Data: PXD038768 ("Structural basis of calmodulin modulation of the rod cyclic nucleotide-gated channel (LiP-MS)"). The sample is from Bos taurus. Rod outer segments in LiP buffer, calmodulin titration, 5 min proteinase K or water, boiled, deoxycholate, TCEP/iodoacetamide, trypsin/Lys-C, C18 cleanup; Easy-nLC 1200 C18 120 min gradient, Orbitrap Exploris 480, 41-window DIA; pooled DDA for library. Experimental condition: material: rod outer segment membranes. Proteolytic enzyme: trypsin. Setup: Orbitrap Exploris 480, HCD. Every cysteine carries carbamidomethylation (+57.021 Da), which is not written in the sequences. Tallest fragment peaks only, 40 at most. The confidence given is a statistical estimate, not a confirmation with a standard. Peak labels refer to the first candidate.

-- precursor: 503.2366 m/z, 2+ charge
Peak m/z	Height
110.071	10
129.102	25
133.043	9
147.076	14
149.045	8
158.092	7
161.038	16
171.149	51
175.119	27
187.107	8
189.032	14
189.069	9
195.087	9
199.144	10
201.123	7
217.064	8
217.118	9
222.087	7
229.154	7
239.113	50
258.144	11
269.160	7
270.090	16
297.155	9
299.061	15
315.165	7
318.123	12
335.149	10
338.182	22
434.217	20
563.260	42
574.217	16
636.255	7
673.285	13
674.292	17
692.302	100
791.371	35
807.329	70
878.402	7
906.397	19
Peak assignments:
692.302 → y(5)
807.329 → y(6)
171.149 → a(2)
563.260 → y(4)
906.397 → y(7)
674.292 → y(5)-H2O
199.144 → b(2)
Peptide: VVDEREQM [likely]; VVDEERQM [unlikely]
These differ by one swap of neighbours.